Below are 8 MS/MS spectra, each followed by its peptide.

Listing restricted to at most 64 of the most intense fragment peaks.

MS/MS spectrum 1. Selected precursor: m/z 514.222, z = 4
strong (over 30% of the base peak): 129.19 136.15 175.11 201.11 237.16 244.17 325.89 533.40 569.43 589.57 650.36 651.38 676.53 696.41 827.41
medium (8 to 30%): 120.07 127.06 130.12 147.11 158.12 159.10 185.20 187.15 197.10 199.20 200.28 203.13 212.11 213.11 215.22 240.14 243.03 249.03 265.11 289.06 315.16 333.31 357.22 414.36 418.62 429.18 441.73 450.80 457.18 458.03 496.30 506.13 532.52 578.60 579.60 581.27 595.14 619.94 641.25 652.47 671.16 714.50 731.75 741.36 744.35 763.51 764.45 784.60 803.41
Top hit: EQC[+125.0477]C[+125.0477]YNC[+125.0477]GKPGHLAR
Confidence: good
Alternative assignments: none in contention
From protein: CCHC-type zinc finger nucleic acid binding protein (CNBP, P62633) | Residues: 95-109 | Neutral mass: 2052.859 Da
What each peak is: 136.15 imm(Y), 158.12 y1-NH3, 175.11 y1, 240.14 b2-H2O, 325.89 y6^2, 418.62 y8^2, 496.30 y4, 532.52 y9^2, 589.57 y10^2, 650.36 y6, 671.16 y11^2

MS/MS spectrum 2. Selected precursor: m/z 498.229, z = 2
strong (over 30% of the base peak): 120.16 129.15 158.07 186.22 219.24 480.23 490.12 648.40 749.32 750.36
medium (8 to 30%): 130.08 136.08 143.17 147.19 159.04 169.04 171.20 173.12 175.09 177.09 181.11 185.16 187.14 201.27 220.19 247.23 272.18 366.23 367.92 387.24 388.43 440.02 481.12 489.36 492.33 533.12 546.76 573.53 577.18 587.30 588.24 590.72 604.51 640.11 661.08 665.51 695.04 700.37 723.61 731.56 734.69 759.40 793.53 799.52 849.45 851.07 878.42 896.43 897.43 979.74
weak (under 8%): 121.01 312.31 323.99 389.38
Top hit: VFTASC[+125.0477]DK
Confidence: good
Alternative assignments: none in contention
From protein: mRNA export factor RAE1 (RAE1, P78406) | Residues: 101-108 | Neutral mass: 994.443 Da
What each peak is: 120.16 imm(F), 129.15 y1-H2O, 147.19 y1, 219.24 a2, 247.23 b2, 489.36 prec-H2O^2, 490.12 y3, 577.18 y4, 648.40 y5, 749.32 y6, 750.36 y6 13C, 849.45 b7, 878.42 y7-H2O, 896.43 y7, 897.43 y7 13C

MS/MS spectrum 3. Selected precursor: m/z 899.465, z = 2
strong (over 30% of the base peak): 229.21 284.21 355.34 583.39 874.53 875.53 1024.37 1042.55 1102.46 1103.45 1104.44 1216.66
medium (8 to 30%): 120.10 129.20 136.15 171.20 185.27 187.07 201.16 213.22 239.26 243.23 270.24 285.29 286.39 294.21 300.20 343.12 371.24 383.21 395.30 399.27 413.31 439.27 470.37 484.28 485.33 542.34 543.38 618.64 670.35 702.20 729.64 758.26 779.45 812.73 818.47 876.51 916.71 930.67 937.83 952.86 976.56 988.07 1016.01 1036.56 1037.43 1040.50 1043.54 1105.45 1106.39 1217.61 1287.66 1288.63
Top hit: IGLVEALC[+125.0477]GFQFTFK
Confidence: good
Alternative assignments: none in contention
From protein: DnaJ homolog subfamily A member 2 (DNAJA2, O60884) | Residues: 273-287 | Neutral mass: 1796.915 Da
What each peak is: 120.10 imm(F), 129.20 y1-H2O, 171.20 b2, 284.21 b3, 294.21 y2, 355.34 a4, 383.21 b4, 395.30 y3, 484.28 a5, 542.34 y4, 583.39 b6, 670.35 y5, 874.53 y7, 1102.46 y8

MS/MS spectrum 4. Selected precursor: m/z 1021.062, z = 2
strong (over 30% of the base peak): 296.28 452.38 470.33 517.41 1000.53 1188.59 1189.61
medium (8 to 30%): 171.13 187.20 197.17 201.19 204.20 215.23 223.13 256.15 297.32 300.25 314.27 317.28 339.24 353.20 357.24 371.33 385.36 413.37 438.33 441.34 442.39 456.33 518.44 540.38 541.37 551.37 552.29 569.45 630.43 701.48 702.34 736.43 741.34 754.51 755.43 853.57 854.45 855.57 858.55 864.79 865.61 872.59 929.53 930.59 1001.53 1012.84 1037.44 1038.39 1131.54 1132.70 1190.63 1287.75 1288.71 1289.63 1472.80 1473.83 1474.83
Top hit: ITVVGVGQVGMAC[+125.0477]AISILGK
Confidence: good
Alternative assignments: none in contention
From protein: L-lactate dehydrogenase B chain (LDHB, P07195) | Residues: 24-43 | Neutral mass: 2040.109 Da
What each peak is: 187.20 a2 or y2-NH3, 197.17 b2-H2O, 204.20 y2, 215.23 b2, 296.28 b3-H2O, 300.25 y3-NH3, 314.27 b3, 317.28 y3, 385.36 a4, 413.37 b4, 452.38 b5-H2O, 470.33 b5, 517.41 y5, 518.44 y5 13C, 541.37 a6, 551.37 b6-H2O, 569.45 b6, 630.43 y6, 701.48 y7, 736.43 b8-H2O, 754.51 b8, 755.43 b8 13C, 853.57 b9, 864.79 y17^2, 929.53 y8, 930.59 y8 13C, 1000.53 y9, 1001.53 y9 13C, 1131.54 y10, 1132.70 y10 13C, 1188.59 y11, 1189.61 y11 13C, 1287.75 y12, 1288.71 y12 13C, 1472.80 y14, 1473.83 y14 13C

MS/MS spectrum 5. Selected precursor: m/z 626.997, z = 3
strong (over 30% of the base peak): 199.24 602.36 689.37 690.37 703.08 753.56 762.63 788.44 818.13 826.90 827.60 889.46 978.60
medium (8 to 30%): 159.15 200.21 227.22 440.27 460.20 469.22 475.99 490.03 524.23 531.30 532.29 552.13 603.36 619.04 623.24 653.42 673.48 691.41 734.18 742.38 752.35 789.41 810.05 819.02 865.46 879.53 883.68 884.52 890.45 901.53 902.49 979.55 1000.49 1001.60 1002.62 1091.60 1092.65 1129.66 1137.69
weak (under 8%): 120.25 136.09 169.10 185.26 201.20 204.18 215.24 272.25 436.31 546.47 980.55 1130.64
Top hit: LIEGLSHEVIVSAAC[+125.0477]GR
Confidence: good
Alternative assignments: none in contention
From protein: Protein RCC2 (RCC2, Q9P258) | Residues: 195-211 | Neutral mass: 1877.969 Da
What each peak is: 199.24 a2, 215.24 y2-NH3, 227.22 b2, 440.27 b8^2, 460.20 y3, 490.03 b9^2 or y13^3, 531.30 y4, 532.29 y4 13C, 546.47 b10^2, 602.36 y5, 603.36 y5 13C, 689.37 y6, 690.37 y6 13C, 734.18 y13^2, 753.56 y14-H2O^2, 762.63 y14^2, 788.44 y7, 789.41 y7 13C, 818.13 y15-H2O^2, 826.90 y15^2, 879.53 b8, 883.68 y16^2, 901.53 y8, 902.49 y8 13C, 978.60 b9, 979.55 b9 13C, 1000.49 y9, 1001.60 y9 13C, 1091.60 b10, 1092.65 b10 13C, 1129.66 y10, 1130.64 y10 13C

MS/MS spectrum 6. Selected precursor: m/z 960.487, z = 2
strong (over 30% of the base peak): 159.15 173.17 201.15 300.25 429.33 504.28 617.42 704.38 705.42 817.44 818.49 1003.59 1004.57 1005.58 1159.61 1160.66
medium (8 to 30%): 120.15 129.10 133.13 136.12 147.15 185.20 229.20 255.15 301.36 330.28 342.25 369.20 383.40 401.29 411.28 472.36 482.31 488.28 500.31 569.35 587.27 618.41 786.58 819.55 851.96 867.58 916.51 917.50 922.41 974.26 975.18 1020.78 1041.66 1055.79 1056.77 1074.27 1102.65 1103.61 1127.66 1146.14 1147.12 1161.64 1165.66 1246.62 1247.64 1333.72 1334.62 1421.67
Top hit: SLVEASSSGVSVLSLC[+125.0477]EK
Confidence: good
Alternative assignments: none in contention
From protein: Proliferation-associated protein 2G4 (PA2G4, Q9UQ80) | Residues: 34-51 | Neutral mass: 1918.959 Da
What each peak is: 129.10 y1-H2O, 147.15 y1, 173.17 a2, 201.15 b2, 300.25 b3, 401.29 a4, 411.28 b4-H2O, 429.33 b4, 472.36 a5, 482.31 b5-H2O, 500.31 b5, 504.28 y3, 569.35 b6-H2O, 587.27 b6, 617.42 y4, 618.41 y4 13C, 704.38 y5, 705.42 y5 13C, 817.44 y6, 916.51 y7, 917.50 b10, 1003.59 y8, 1102.65 y9, 1159.61 y10, 1160.66 y10 13C, 1246.62 y11, 1333.72 y12, 1334.62 y12 13C

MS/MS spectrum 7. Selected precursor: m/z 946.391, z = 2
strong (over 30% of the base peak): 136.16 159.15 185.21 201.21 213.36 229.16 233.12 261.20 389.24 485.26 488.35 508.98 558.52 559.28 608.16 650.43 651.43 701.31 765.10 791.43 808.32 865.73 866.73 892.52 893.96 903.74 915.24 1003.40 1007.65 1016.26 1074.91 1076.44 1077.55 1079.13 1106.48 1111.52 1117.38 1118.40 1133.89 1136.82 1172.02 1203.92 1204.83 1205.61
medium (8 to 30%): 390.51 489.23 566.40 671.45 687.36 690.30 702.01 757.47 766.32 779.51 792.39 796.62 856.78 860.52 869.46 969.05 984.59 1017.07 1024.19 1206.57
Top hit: DIDDDLEGEVTEEC[+125.0477]GK
Confidence: good
Alternative assignments: none in contention
From protein: Poly(U)-binding-splicing factor PUF60 (PUF60, Q9UHX1) | Residues: 474-489 | Neutral mass: 1890.767 Da
What each peak is: 201.21 a2, 229.16 b2, 687.36 b6, 690.30 y5, 791.43 y6, 792.39 y6 13C, 1076.44 y9, 1077.55 y9 13C

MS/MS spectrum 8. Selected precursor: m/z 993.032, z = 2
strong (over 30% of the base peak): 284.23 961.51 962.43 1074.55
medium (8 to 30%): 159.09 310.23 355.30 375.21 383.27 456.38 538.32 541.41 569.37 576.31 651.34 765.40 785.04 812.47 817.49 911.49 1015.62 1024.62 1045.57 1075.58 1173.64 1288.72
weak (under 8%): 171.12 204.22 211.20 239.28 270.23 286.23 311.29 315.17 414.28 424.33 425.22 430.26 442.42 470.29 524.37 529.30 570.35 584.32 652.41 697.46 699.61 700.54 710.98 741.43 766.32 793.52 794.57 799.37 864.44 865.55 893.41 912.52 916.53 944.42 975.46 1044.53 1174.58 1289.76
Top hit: LGIVWQDVLPVNIYC[+125.0477]K
Confidence: good
Alternative assignments: none in contention
From protein: Centromere/kinetochore protein zw10 homolog (ZW10, O43264) | Residues: 636-651 | Neutral mass: 1984.049 Da
What each peak is: 159.09 imm(W), 171.12 b2, 284.23 b3, 355.30 a4, 375.21 y2, 383.27 b4, 538.32 y3, 541.41 a5, 569.37 b5, 570.35 b5 13C, 651.34 y4, 697.46 b6, 765.40 y5, 766.32 y5 13C, 812.47 b7, 864.44 y6, 911.49 b8, 912.52 b8 13C, 944.42 y7-NH3, 961.51 y7, 962.43 y7 13C, 1024.62 b9, 1074.55 y8, 1075.58 y8 13C, 1173.64 y9, 1174.58 y9 13C, 1288.72 y10, 1289.76 y10 13C

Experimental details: Organism(s): Homo sapiens. Proteins were cut into peptides with trypsin. Fragment masses are of low resolution, good to about 0.5 m/z.